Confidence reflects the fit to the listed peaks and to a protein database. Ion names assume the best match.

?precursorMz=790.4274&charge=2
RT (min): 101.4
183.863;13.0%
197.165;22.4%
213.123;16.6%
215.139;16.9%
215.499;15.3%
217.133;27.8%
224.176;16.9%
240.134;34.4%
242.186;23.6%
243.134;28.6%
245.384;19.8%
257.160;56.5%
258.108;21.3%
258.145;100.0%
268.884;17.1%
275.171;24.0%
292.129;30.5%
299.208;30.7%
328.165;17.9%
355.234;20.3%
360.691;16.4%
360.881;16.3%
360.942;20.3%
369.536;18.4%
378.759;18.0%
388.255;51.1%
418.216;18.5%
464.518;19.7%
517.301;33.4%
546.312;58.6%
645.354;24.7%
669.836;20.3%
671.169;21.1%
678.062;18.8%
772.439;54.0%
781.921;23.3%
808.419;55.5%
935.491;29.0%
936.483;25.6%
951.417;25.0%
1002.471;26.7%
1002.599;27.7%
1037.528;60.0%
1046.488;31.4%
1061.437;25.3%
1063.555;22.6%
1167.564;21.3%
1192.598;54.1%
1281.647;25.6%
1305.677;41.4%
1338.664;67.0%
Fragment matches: y2 at 275.171; y3 at 388.255; y4 at 517.301; y5 at 645.354; y6 at 808.419; y7 at 936.483; y8 at 1037.528; y10 at 1281.647; y11 at 1338.664; y11(2+) at 669.836; b2 at 242.186; b3 at 299.208; b7 at 772.439; b8 at 935.491; b9 at 1063.555; b10 at 1192.598; b11 at 1305.677; y2-18 at 257.160; y2-17 at 258.145; y9-17 at 1167.564; b2-18 at 224.176; parent-17(2+) at 781.921; EL-28 internal at 215.139; EL internal at 243.134; QE internal at 258.108; QY internal at 292.129
Putative peptide: KLGPFTQYQELQK (secure)
PTMs: none; Calculated monoisotopic mass: 1578.8406 Da; Precursor mass error: -0.2 ppm; Explained intensity: 63%; Protein match: Hydrogenase, methyl-violgen-reducing type, delta subunit (mvhD, Q8KD10); Protein positions: 129-141; Taxon: Chlorobaculum tepidum

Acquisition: Derived from Chlorobaculum tepidum TLS. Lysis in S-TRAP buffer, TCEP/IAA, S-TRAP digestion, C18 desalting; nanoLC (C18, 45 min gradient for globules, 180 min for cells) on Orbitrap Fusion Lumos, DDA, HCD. Experimental condition: material: whole cell lysate; time: 40 hours post incubation. The proteins were cleaved with trypsin. The data were collected using HCD fragmentation.